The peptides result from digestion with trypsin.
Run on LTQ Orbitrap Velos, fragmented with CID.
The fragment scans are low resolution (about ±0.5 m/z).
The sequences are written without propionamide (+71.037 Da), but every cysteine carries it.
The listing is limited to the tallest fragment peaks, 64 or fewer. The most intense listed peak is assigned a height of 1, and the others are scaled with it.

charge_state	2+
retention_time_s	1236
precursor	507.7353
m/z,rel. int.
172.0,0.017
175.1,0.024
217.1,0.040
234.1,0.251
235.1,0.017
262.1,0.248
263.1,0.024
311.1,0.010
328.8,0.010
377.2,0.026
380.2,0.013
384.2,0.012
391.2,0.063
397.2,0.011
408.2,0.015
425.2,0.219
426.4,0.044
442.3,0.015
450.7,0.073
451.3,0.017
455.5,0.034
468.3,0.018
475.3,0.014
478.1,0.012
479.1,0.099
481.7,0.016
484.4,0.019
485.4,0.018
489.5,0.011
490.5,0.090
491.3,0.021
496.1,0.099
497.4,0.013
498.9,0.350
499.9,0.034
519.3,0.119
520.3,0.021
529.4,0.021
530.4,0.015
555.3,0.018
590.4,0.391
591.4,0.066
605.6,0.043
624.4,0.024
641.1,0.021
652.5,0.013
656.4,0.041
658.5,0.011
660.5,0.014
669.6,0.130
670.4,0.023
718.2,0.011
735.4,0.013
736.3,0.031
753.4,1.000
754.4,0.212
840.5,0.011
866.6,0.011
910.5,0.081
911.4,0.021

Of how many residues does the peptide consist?
Its length is 8 residues.

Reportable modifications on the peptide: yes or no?
None.

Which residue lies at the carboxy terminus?
R (arginine).

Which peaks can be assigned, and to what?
{"175.1": "y1+", "391.2": "y3+", "519.3": "y4+", "590.4": "y5+", "753.4": "y6+", "377.2": "y6++", "450.7": "y7++", "425.2": "b3+", "496.1": "b4+", "624.4": "b5+", "479.1": "b4-NH3+", "234.1": "a2+", "262.1": "b2+ or y2+", "498.9": "p-H2O++", "426.4": "b3+ 13C", "520.3": "y4+ 13C", "591.4": "y5+ 13C", "754.4": "y6+ 13C"}

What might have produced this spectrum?
NFYAQESR
Estimated confidence: firm, 99%
Alternatives: -

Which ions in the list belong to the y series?
y1, y3, y4, y5, y6 and y7.

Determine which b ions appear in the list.
b3, b4 and b5.